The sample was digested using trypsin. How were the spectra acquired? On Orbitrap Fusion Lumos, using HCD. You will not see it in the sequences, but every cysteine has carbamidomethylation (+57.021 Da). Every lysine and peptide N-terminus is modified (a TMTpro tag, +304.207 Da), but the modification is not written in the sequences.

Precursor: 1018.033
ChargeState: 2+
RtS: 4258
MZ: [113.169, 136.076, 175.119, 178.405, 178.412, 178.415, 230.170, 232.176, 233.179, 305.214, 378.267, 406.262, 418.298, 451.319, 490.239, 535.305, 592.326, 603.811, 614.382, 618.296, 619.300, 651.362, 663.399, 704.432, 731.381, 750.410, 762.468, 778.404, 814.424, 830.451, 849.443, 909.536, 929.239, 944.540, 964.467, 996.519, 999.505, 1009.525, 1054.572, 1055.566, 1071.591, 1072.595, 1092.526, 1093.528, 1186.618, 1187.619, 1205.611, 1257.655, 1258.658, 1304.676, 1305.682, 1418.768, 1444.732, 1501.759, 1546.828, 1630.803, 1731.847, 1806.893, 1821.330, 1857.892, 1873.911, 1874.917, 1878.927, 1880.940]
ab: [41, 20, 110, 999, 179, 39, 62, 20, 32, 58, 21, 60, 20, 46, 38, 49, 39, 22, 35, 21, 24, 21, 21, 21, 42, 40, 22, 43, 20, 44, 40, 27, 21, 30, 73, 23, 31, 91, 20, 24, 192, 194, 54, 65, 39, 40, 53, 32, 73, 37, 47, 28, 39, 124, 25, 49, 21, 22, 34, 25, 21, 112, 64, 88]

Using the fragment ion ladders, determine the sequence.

Taking the precursor at m/z 1018.033 with its charge of 2+, we get a neutral mass of 2034.051 Da.

y ions: C-terminus first, starting mass water plus a proton (19.018):
y1 175.119: +156.101 = R
y3 490.239: +315.120 = a gap that may be E + W (this step gives no order)
y4 618.296: +128.057 = Q
y5 731.381: +113.085 = L/I
y6 830.451: +99.070 = V
y8 1071.591: +241.140 = a gap that may be L/I + Q (this step gives no order)
y9 1186.618: +115.027 = D
y10 1257.655: +71.037 = A
Difference between MH+ and the last y ion: 777.40 = residues not identified by this step

b series, reading in from the N-terminus, initial value a proton (1.007):
b1 406.262: +405.255 = T with the terminal +304.21
b2 535.305: +129.043 = E
b3 592.326: +57.021 = G
b4 778.404: +186.078 = W
b5 849.443: +71.039 = A
b6 964.467: +115.024 = D
b7 1092.526: +128.059 = Q
b8 1205.611: +113.085 = L/I
b9 1304.676: +99.065 = V

Combined: TEGWADQLVLQ[315.120 Da]R. These steps give only the mass of each gap. L = Leu or Ile.

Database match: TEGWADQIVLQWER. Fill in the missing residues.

WE weighs 315.122, for the gap of 315.120.
The peptide's calculated mass is 2034.050 Da.

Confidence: 99%
Labelled peaks:
175.119,y1
305.214,cleaved tag
378.267,a1
406.262,b1
490.239,y3
535.305,b2
592.326,b3
618.296,y4
731.381,y5
750.410,a4
778.404,b4
830.451,y6
849.443,b5
964.467,b6
1009.525,prec-NH3^2+
1054.572,y8-NH3
1071.591,y8
1072.595,y8 isotope
1092.526,b7
1093.528,b7 isotope
1186.618,y9
1187.619,y9 isotope
1205.611,b8
1257.655,y10
1304.676,b9
1305.682,b9 isotope